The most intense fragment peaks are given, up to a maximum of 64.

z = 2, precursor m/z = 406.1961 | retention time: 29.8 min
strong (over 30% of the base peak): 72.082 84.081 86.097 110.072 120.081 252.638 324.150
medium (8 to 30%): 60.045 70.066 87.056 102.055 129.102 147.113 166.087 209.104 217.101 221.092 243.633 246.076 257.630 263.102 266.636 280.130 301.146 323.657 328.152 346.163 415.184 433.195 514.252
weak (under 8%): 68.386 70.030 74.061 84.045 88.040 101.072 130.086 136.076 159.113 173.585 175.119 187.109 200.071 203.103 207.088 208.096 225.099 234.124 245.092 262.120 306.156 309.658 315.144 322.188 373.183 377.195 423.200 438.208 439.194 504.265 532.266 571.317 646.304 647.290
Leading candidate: HAHSVNF - 0.98
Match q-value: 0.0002
Order taken from the database: H1-A2
Marked peaks:
166.087,y1
280.130,y2
209.104,b2
346.163,b3
433.195,b4
217.101,b4++
532.266,b5
266.636,b5++
646.304,b6
323.657,b6++
262.120,y2-H2O
263.102,y2-NH3
328.152,b3-H2O
415.184,b4-H2O
208.096,b4-H2O++
514.252,b5-H2O
257.630,b5-H2O++
315.144,b6-NH3++
504.265,a5
159.113,internal SV-CO
187.109,internal SV
207.088,internal HS-H2O
225.099,internal HS
438.208,internal HSVN
60.045,immonium S
72.082,immonium V
87.056,immonium N
110.072,immonium H
120.081,immonium F

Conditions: The study's record names Homo sapiens and Mus musculus. Proteins were proteolysed with trypsin. Instrument used: Q Exactive.